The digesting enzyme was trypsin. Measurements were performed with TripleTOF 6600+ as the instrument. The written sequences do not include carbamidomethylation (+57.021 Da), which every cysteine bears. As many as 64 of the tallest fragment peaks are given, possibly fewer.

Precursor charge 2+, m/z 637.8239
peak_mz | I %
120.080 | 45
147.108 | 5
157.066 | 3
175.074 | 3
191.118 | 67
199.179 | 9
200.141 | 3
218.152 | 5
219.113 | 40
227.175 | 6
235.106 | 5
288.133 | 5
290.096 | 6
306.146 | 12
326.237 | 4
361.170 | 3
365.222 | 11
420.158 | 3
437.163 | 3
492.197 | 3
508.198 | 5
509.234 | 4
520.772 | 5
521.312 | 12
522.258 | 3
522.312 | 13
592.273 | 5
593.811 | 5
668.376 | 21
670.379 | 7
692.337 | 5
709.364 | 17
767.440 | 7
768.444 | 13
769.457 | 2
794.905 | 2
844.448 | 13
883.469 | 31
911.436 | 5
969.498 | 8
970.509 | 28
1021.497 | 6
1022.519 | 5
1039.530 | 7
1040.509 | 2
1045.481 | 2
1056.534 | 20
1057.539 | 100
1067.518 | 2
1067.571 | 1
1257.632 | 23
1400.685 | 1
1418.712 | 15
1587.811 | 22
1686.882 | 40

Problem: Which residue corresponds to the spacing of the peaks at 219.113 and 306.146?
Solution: The gap is 87.033, which matches serine (S), residue mass 87.032.

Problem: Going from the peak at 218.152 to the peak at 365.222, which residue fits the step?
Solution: Difference 147.070, in line with phenylalanine (F) (residue mass 147.068).

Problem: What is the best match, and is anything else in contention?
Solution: AFSSDVFGVFAK
Probability correct: 0.99

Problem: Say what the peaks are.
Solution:
120.080,imm F
191.118,a2+
200.141,y2-H2O+
218.152,y2+
219.113,b2+
288.133,b3-H2O+
290.096,internal-SSD
306.146,b3+
365.222,y3+
437.163,internal-FSSD
508.198,b5+
521.312,y5+
668.376,y6+
767.440,y7+
969.498,y9+
1039.530,y10-NH3+
1056.534,y10+